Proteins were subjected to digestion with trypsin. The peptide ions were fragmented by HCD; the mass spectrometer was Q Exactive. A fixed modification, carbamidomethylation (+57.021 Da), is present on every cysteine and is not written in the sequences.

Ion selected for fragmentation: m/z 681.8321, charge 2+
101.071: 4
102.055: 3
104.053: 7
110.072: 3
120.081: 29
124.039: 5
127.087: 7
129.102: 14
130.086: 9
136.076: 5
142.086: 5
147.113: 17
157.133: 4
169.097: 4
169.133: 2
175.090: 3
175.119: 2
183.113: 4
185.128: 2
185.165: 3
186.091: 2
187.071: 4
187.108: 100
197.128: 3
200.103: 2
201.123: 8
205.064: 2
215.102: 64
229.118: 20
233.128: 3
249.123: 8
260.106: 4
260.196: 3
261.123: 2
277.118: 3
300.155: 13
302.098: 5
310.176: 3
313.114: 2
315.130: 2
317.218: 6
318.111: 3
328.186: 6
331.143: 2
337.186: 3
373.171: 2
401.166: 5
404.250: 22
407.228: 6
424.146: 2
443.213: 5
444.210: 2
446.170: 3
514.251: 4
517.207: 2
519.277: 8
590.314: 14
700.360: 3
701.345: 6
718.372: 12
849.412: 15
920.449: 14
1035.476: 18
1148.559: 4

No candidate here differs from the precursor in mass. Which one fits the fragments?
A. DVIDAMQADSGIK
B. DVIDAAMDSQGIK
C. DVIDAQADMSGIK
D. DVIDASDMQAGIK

Result: A, DVIDAMQADSGIK. Matches among the b and y ions: 15 for A, 11 for B, 12 for C and 11 for D.

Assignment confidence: very strong
Peak identities:
101.071,Q immonium
104.053,M immonium
129.102,y1-H2O
130.086,y1-NH3
147.113,y1
187.071,int DA
187.108,a2
200.103,int QA
201.123,int ID-CO
215.102,b2
229.118,int ID
260.106,int MQ
260.196,y2
300.155,int IDA
310.176,b3-H2O
315.130,int QAD
317.218,y3
318.111,int DAM
328.186,b3
331.143,int AMQ
373.171,int DSGI
404.250,y4
443.213,b4
446.170,int DAMQ
514.251,b5
519.277,y5
590.314,y6
700.360,y7-H2O
701.345,y7-NH3
718.372,y7
849.412,y8
920.449,y9
1035.476,y10
1148.559,y11